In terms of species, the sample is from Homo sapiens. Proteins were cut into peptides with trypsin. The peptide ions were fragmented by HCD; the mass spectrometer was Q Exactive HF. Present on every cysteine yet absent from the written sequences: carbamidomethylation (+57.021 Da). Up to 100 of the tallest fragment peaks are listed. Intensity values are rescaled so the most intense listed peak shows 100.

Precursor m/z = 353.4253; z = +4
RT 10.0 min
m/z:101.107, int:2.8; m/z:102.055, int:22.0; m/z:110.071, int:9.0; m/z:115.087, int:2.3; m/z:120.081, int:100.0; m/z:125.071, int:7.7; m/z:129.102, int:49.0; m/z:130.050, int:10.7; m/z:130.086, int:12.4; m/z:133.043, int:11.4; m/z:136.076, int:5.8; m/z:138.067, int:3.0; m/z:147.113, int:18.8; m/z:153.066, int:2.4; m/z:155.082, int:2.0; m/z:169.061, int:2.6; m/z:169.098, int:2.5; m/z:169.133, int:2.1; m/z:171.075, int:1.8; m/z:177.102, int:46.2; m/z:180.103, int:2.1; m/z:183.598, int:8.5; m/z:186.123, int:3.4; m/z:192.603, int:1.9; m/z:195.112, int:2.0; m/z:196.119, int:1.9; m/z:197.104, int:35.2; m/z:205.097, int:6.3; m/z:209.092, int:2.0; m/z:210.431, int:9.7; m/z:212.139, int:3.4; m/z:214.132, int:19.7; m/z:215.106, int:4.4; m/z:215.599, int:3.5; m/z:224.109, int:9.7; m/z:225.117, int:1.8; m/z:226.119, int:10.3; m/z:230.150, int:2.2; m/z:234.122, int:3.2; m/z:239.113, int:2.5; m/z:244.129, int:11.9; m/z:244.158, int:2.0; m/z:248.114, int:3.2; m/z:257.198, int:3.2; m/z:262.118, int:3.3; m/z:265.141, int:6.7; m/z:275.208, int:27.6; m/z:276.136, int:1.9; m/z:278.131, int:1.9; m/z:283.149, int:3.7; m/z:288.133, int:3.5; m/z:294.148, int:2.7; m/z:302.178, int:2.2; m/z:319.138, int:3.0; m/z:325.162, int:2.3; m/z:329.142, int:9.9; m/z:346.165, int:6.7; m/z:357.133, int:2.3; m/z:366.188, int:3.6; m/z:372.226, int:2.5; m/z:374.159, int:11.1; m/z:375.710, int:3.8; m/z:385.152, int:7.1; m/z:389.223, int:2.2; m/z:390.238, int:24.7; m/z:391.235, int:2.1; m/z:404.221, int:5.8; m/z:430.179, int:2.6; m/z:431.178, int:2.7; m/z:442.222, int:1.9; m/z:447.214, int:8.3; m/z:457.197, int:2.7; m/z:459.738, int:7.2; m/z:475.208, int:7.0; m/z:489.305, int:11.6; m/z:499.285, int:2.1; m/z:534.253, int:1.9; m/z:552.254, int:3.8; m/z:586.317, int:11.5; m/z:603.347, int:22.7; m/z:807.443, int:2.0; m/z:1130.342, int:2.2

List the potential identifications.
1. GRCTEGFNVDKK | 99%

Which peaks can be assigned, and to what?
101.11 imm(K)
102.06 imm(E)
120.08 imm(F)
129.10 y1-H2O
130.09 y1-NH3
133.04 imm(C(cam))
147.11 y1
177.10 internal GF-CO
196.12 b2-H2O
197.10 b2-NH3
205.10 internal GF
214.13 b2
234.12 internal FN-CO
244.13 internal DK
257.20 y2-H2O
262.12 internal FN
275.21 y2
302.18 y5++
319.14 internal GFN
346.17 a3
357.13 b3-NH3
372.23 y3-H2O
374.16 b3
375.71 y6++
390.24 y3
404.22 y7++
447.21 a4
457.20 b4-H2O
459.74 y8-H2O++
475.21 b4
489.31 y4
586.32 y5-NH3
603.35 y5
807.44 y7

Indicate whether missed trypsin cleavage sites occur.
Count: 2. Location: after R2 and K11.

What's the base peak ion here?
The ion imm(F) gives the peak at m/z 120.081; it corresponds to the immonium ion of phenylalanine.